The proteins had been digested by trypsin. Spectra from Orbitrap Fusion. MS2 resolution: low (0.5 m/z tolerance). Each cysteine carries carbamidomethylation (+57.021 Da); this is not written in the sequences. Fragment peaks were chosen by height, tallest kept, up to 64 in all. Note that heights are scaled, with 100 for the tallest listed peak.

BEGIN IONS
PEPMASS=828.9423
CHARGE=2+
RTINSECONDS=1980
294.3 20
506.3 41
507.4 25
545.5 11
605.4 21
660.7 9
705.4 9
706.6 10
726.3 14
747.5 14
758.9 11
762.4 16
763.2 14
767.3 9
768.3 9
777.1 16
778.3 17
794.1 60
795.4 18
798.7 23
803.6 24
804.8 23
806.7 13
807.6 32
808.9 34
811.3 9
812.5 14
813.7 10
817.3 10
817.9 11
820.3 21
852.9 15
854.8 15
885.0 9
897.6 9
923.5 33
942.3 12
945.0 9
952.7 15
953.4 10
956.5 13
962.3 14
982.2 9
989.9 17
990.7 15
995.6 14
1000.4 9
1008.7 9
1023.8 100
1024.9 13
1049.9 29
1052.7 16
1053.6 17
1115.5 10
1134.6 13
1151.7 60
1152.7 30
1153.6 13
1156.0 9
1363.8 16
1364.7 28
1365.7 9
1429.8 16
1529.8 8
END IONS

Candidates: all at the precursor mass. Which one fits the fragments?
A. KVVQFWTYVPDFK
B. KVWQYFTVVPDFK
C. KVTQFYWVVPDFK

B, namely KVWQYFTVVPDFK.

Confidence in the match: high, 99%
Annotated peaks:
  1151.7 b9
  506.3 y4
  1152.7 b9 isotope
  605.4 y5
  294.3 y2
  1429.8 y11
  1363.8 b11
  1052.7 b8
  952.7 y8
  1134.6 b9-NH3
  1115.5 y9
  705.4 b5